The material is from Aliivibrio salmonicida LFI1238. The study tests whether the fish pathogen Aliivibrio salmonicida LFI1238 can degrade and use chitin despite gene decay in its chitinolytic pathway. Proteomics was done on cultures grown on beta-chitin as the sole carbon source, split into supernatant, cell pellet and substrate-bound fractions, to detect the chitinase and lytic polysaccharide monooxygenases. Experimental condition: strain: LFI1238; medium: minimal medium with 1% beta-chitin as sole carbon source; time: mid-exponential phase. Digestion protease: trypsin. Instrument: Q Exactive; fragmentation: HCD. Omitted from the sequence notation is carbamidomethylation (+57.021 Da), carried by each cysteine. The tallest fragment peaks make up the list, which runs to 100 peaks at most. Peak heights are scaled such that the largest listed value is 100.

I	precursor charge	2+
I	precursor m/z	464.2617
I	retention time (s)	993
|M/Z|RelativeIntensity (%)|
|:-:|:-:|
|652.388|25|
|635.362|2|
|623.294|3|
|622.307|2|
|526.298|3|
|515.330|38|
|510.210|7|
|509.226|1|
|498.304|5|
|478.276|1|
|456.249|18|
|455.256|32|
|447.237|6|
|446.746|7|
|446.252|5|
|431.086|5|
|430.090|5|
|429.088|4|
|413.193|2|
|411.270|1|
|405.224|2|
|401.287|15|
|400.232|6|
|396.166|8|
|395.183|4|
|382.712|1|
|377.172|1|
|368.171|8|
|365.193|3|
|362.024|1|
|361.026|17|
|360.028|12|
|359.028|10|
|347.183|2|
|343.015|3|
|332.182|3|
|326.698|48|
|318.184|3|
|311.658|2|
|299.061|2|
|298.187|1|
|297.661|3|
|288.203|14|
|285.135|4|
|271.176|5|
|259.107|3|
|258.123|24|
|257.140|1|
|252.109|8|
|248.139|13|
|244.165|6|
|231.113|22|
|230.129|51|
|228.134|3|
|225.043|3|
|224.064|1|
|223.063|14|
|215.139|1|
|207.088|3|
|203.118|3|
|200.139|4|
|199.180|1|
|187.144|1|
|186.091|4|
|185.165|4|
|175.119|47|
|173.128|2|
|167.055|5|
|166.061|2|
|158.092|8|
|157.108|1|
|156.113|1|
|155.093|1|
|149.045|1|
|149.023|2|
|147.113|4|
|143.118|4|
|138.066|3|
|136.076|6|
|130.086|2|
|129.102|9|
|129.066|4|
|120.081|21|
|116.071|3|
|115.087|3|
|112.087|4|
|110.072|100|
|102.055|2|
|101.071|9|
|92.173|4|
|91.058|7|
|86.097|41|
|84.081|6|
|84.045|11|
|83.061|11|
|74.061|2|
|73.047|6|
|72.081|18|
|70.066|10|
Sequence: QFHNILR, 99%
Modifications: none
Molecular formula: C42H66N14O10
Matched intensity: 60%
Cleavages seen: 6 of 6
Source protein: NYN domain-containing protein (VSAL_I1288, B6EK23)
Residues: 57-63
Taxon: Aliivibrio salmonicida
Residues the ladder does not order: none
Marked peaks: imm(Q-NH3) (84.045); imm(L/I) (86.097); a(1) (101.071); imm(H) (110.072); imm(R-NH3) (112.087); imm(F) (120.081); y(1)-H2O (157.108); y(1)-NH3 (158.092); y(1) (175.119); NI-CO internal (200.139); NI internal (228.134); a(2) (248.139); HN internal (252.109); FH-CO internal (257.140); b(2)-H2O (258.123); b(2)-NH3 (259.107); y(2)-NH3 (271.176); FH internal (285.135); y(2) (288.203); b(5)-H2O²⁺ (311.658); y(5)-NH3²⁺ (318.184); y(5)²⁺ (326.698); HNI internal (365.193); b(3)-H2O (395.183); b(3)-NH3 (396.166); y(6)²⁺ (400.232); y(3) (401.287); b(3) (413.193); prec-H2O²⁺ (455.256); HNIL internal (478.276); y(4)-NH3 (498.304); b(4)-H2O (509.226); b(4)-NH3 (510.210); y(4) (515.330); b(5)-H2O (622.307); b(5)-NH3 (623.294); y(5)-NH3 (635.362); y(5) (652.388)